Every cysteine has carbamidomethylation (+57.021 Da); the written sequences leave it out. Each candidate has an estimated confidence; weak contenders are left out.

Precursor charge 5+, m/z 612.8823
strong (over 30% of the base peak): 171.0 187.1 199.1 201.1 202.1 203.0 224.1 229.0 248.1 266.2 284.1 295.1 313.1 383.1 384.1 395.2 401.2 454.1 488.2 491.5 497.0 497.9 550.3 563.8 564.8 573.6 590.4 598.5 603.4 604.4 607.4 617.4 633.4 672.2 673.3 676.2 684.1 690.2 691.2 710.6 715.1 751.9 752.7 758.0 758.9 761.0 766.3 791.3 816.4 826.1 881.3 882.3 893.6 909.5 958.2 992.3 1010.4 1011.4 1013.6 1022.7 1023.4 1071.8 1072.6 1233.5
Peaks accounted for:
284.1	y2
550.3	y4
766.3	y6
881.3	y7
1010.4	y8
1233.5	y10
761.0	y13++
893.6	y15++
1022.7	y17++
401.2	b4
488.2	b5
690.2	b7
958.2	y16++ or b18++
882.3	y7 isotope
1011.4	y8 isotope
ID: QSNASSDVEVEEK[Label:13C(6)15N(2)]ETSVSK[Label:13C(6)15N(2)]EDTDHEEK[Label:13C(6)15N(2)] (prob. 99%)
Chemical formula: C103[13C]18H194N28[15N]6O57; Monoisotopic mass: 3059.3753 Da; Error: -0.1 ppm; Share of listed intensity explained: 25%; From protein: PC4 and SFRS1-interacting protein (PSIP1, O75475); Protein positions: 101-127; Species: Homo sapiens

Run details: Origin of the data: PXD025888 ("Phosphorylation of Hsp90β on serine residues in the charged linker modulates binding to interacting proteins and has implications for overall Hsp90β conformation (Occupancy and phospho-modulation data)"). organism=Homo sapiens. Spectrometer: Orbitrap Fusion. Fragment tolerance: 0.5 m/z.